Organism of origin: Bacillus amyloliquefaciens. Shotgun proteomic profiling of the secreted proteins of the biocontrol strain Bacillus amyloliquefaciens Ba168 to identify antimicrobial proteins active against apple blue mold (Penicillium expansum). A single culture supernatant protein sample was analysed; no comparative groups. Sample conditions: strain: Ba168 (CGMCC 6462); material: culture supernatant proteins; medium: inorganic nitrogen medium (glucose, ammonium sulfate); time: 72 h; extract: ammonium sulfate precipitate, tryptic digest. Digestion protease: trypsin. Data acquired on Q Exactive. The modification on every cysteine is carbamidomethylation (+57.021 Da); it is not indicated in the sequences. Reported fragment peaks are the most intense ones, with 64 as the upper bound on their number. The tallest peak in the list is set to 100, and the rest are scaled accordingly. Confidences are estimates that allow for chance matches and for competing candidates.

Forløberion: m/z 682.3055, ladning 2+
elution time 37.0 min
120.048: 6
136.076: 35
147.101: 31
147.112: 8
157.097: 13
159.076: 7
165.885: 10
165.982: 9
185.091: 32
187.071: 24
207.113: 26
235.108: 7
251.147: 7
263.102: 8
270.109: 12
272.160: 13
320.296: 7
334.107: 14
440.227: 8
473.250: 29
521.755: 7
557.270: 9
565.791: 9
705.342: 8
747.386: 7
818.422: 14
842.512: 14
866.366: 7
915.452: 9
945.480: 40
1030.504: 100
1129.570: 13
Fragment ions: y(1) = 147.112, a(2) = 159.076, b(2) = 187.071, b(3)-CH4SO = 270.109, b(3) = 334.107, y(6) = 705.342, y(7) = 818.422, y(8)-H2O = 915.452, y(9) = 1030.504
Candidate sequences:
1. DAM[Oxidation]PDLSDDQLK - fairly high, 90%
Molecular formula: C55H90N14O24S
Calculated monoisotopic mass: 1362.5973 Da
Error: -0.6 ppm
Intensity explained: 36%
Backbone bonds with an ion: 5 of 11
Observed mass: 1362.596 Da
Order taken from the database: D1-A2, P4-D5, S7-L11